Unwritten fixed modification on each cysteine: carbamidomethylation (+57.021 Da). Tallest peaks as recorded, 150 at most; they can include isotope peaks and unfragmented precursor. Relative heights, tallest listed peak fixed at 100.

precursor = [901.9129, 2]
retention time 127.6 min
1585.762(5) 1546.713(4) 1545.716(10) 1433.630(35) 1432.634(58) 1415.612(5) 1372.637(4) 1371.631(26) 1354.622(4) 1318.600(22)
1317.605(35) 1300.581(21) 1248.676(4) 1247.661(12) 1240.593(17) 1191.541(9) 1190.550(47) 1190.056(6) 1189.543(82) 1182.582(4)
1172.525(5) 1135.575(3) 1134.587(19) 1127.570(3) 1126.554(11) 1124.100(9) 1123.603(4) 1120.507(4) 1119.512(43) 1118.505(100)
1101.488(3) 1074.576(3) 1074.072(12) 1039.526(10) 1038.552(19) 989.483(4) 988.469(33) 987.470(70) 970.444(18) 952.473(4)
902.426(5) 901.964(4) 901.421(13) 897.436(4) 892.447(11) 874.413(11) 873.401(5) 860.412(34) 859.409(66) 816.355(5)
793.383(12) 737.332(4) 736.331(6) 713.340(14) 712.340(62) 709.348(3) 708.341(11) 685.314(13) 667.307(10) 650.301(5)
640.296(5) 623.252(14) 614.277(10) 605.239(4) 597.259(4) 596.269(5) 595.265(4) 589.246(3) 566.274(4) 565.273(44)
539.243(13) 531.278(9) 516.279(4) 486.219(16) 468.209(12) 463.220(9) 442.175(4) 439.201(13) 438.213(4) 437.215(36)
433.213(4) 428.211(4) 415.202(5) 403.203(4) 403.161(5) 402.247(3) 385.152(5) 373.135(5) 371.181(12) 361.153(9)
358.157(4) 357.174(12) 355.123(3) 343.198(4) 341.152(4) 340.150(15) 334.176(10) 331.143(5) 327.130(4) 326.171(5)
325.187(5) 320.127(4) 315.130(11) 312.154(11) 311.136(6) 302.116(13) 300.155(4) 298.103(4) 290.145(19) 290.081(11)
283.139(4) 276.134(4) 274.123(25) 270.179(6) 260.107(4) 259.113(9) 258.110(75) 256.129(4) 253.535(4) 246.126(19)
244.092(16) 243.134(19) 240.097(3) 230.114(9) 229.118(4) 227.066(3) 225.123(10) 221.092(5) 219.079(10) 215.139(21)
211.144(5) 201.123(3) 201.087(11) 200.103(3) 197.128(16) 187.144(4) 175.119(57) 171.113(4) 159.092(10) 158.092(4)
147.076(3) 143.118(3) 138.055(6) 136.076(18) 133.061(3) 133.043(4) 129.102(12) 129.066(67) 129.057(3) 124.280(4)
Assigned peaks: 175.12 y1 +R, 290.15 y2 +D, 437.22 y3 +F, 565.27 y4 +Q, 712.34 y5 +F, 859.41 y6 +F, 987.47 y7 +Q, 1118.51 y8 +M, 1189.54 y9 +A, 1317.61 y10 +Q, 1432.63 y11 +D, 1545.72 y12 +L, 873.40 y14++ +AE, 129.07 b2 +GA, 258.11 b3 +E, 486.22 b5 +LD, 614.28 b6 +Q, 685.31 b7 +A, 816.36 b8 +M, 158.09 y1-NH3, 970.44 y7-NH3, 1101.49 y8-NH3, 1172.53 y9-NH3, 1300.58 y10-NH3, 650.30 y10-H2O++, 1415.61 y11-NH3, 240.10 b3-H2O, 468.21 b5-H2O, 596.27 b6-H2O, 667.31 b7-H2O, 230.11 a3, 200.10 internal QA, 201.09 internal AE, 201.12 internal LD-CO, 215.14 internal EL-CO, 225.12 internal EL-H2O, 229.12 internal LD, 243.13 internal EL, 244.09 internal DQ, 260.11 internal MQ, 276.13 internal QF, 315.13 internal DQA, 331.14 internal QAM, 357.17 internal LDQ, 428.21 internal LDQA, 259.11 b3 M+1, 566.27 y4 M+1, 713.34 y5 M+1, 860.41 y6 M+1, 988.47 y7 M+1, 1119.51 y8 M+1, 1120.51 y8 M+2, 1190.55 y9 M+1, 1318.60 y10 M+1, 1433.63 y11 M+1, 1546.71 y12 M+1
Suggested sequence: GAELDQAMQFFQFDR - 99%
Formula: C80H115N21O25S; Calculated monoisotopic mass: 1801.8094 Da; Backbone bonds with an ion: 14 of 14; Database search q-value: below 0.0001; Species: Nematostella vectensis; Measured neutral mass: 1801.811 Da; Residues the ladder does not order: none

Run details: The sample was prepared from Nematostella vectensis. Digestion of the proteins employed trypsin. Instrument: Q Exactive, HCD.